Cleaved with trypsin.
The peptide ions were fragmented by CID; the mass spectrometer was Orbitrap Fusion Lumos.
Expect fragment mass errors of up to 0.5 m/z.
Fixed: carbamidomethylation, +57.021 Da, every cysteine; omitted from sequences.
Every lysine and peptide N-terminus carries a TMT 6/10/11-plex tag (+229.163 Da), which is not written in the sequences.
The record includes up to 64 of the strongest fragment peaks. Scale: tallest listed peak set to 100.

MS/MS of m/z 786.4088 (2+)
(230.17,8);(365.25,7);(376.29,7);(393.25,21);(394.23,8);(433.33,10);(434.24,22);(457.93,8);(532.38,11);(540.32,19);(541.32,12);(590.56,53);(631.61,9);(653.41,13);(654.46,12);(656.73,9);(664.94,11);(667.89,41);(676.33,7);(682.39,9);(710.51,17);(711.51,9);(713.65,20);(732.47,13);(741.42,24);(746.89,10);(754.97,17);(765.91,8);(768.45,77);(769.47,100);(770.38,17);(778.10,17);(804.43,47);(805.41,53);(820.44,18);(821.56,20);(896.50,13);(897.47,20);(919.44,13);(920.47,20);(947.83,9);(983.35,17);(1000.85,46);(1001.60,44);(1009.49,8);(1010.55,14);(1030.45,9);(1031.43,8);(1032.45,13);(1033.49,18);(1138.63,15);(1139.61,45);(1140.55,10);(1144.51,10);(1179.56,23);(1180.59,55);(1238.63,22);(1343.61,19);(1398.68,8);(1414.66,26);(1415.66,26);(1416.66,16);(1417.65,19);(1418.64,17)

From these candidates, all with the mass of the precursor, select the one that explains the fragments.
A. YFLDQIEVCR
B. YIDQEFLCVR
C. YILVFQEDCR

Select A (YFLDQIEVCR).

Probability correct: 0.99
Ion assignments: a1 = 365.25; b1 = 393.25; y3 = 434.24; b2 = 540.32; y9++ = 590.56; b3 = 653.41; y5 = 676.33; b4 = 768.45; y6 = 804.43; b5 = 896.50; y7 = 919.44; b6 = 1009.49; y8 = 1032.45; b7 = 1138.63; y9 = 1179.56